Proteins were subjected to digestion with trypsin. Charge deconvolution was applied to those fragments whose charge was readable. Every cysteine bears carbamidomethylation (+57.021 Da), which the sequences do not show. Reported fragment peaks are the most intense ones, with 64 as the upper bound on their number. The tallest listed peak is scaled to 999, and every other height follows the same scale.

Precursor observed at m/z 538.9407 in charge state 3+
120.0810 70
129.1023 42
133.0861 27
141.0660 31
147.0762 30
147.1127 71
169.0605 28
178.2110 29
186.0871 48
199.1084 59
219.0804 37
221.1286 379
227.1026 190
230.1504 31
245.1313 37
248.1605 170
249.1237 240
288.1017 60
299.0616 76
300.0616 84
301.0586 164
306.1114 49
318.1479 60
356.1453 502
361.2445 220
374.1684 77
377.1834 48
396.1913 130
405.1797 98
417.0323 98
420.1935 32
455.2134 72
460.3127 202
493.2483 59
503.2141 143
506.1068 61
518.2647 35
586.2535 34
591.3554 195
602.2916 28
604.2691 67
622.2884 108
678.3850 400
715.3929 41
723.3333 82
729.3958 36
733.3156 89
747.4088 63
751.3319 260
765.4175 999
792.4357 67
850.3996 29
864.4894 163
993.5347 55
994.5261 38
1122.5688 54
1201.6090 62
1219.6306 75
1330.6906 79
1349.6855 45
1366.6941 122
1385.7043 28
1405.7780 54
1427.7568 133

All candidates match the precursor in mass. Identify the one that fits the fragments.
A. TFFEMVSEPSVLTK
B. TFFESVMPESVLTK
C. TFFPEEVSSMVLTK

TFFPEEVSSMVLTK, listed as C.

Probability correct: 0.99
Ions assigned: 147.1127 (y1+), 248.1605 (y2+), 361.2445 (y3+), 460.3127 (y4+), 591.3554 (y5+), 678.3850 (y6+), 765.4175 (y7+), 864.4894 (y8+), 993.5347 (y9+), 1122.5688 (y10+), 1219.6306 (y11+), 1366.6941 (y12+), 249.1237 (b2+), 396.1913 (b3+), 493.2483 (b4+), 622.2884 (b5+), 751.3319 (b6+), 850.3996 (b7+), 129.1023 (y1-H2O+), 230.1504 (y2-H2O+), 747.4088 (y7-H2O+), 1201.6090 (y11-H2O+), 733.3156 (b6-H2O+), 221.1286 (a2+), 723.3333 (a6+), 199.1084 (internal-PE-CO), 219.0804 (internal-SM), 227.1026 (internal-PE), 288.1017 (internal-SSM-H2O), 306.1114 (internal-SSM), 318.1479 (internal-SMV), 356.1453 (internal-PEE), 374.1684 (internal-FPE), 405.1797 (internal-VSSM), 455.2134 (internal-PEEV), 503.2141 (internal-FPEE), 120.0810 (F immonium)